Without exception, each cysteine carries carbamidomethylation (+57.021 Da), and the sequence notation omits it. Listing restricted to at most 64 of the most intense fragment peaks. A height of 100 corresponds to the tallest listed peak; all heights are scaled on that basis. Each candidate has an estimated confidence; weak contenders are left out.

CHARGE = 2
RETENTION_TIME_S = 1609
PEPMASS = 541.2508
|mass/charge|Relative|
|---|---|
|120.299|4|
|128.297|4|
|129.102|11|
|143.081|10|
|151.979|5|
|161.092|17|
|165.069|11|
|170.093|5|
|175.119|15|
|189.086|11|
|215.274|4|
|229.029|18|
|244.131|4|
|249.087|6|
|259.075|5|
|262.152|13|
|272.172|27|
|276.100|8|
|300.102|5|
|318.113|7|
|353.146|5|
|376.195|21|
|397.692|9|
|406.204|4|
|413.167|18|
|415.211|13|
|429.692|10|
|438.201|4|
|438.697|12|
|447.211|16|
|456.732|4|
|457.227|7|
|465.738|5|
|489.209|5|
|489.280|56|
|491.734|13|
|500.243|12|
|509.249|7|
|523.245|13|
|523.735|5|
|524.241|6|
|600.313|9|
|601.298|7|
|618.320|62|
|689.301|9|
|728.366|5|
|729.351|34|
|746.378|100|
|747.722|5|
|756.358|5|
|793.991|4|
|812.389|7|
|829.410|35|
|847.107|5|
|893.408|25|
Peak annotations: 175.119 is y1 +R; 262.152 is y2 +S; 376.195 is y3 +N; 489.280 is y4 +L; 618.320 is y5 +E; 746.378 is y6 +Q; 893.408 is y7 +M(+15.99); 447.211 is y7 2+; 189.086 is b2 +ST; 600.313 is y5-H2O; 601.298 is y5-NH3; 728.366 is y6-H2O; 729.351 is y6-NH3; 829.410 is y7-CH4SO; 415.211 is y7-CH4SO 2+; 438.201 is y7-H2O 2+; 438.697 is y7-NH3 2+; 318.113 is b3-H2O; 161.092 is a2; 509.249 is prec-CH4SO 2+; 276.100 is internal M(+15.99)Q
Peptide candidates:
1. STM(+15.99)QELNSR, 99%
Elemental formula: C41H72N14O18S; Calculated mass: 1080.4870 Da; Explained intensity: 64%; Cleavages seen: 7 of 8; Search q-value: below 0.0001; Order taken from the database: S1-T2

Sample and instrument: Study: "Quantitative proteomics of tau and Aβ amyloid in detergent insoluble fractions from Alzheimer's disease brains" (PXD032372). Species of origin: Homo sapiens. The sample: material: frontal cortex; clinical group: Alzheimer's disease. Peptides were generated by digestion with trypsin. Fragmentation: HCD; instrument: Orbitrap Eclipse.